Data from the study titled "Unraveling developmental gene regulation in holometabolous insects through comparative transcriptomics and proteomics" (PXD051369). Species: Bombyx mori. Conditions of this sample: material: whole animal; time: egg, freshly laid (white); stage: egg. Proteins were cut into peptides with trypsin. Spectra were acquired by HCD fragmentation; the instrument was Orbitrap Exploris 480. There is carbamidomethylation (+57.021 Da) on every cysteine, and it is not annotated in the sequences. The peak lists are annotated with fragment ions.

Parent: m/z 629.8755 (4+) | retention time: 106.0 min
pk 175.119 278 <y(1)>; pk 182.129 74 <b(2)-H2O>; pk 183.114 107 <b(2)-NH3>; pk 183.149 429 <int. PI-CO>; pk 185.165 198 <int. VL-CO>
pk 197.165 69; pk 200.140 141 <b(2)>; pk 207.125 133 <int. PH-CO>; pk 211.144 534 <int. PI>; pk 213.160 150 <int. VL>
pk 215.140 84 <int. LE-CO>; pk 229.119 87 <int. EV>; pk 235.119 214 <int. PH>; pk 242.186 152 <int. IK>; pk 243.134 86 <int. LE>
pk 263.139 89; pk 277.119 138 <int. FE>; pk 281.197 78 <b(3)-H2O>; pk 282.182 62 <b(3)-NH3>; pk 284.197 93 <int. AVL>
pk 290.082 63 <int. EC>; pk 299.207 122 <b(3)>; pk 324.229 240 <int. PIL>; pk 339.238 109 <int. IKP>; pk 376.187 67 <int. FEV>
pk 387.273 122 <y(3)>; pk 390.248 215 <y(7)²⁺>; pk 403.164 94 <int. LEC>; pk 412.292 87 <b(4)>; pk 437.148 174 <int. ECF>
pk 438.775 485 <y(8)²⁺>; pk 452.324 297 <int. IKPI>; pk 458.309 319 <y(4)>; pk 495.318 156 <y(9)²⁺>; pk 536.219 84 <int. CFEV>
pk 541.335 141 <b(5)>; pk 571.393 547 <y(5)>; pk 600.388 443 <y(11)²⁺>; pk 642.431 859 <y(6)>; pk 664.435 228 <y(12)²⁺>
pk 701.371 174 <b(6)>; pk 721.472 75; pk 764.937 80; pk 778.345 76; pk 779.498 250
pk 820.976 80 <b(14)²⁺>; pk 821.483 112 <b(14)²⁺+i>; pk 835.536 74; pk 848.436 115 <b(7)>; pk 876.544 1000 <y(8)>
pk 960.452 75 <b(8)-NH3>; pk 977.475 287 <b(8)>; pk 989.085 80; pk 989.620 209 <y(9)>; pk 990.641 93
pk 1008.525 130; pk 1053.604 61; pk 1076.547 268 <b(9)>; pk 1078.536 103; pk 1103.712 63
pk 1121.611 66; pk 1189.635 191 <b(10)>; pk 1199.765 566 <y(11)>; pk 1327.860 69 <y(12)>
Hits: {"KAVLECFEVIKPILPHAIALVR": "high, 99%"}
Molecular formula: C118H198N30O28S
Explained intensity: 89%
Source protein: Gephyrin (BmGphn, A0A2Z6BY24)
Taxon: Bombyx mori
Order not fixed by the main ion series: K1-A2, P12-I13, L20-V21